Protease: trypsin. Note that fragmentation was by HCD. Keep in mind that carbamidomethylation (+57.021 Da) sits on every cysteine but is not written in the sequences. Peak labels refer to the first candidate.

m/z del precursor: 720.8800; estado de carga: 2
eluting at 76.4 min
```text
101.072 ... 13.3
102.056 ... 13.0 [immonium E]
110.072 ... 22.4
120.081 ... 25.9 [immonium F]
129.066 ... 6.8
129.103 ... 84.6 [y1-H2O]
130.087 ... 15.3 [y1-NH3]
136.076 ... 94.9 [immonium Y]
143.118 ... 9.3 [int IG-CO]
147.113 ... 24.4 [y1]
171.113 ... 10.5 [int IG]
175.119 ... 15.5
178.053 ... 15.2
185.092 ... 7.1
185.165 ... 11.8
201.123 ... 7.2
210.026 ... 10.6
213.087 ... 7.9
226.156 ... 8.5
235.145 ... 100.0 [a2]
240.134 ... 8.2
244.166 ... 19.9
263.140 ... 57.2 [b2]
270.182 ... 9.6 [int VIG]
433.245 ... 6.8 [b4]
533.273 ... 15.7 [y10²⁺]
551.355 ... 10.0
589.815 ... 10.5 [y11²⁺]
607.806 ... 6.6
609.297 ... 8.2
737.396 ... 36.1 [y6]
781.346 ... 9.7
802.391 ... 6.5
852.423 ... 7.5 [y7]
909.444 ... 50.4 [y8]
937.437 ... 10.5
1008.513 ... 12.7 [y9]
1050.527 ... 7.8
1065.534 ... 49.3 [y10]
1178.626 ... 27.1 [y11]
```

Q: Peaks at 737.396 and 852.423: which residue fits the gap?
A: The step is 115.027; aspartate (D) has residue mass 115.027 and matches it.

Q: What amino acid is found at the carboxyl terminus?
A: K (lysine).

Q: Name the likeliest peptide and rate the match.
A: YVIGVGDAFRSEK
Est. probability: 99%
Could also be: none found

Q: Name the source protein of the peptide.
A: Integrin alpha-M (ITGAM, P11215), residues 283 to 295.

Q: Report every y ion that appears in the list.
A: y1, y6, y7, y8, y9, y10 and y11.

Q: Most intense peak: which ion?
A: m/z 235.145 = a2; the first 2 residues (YV), charge 1+, minus CO.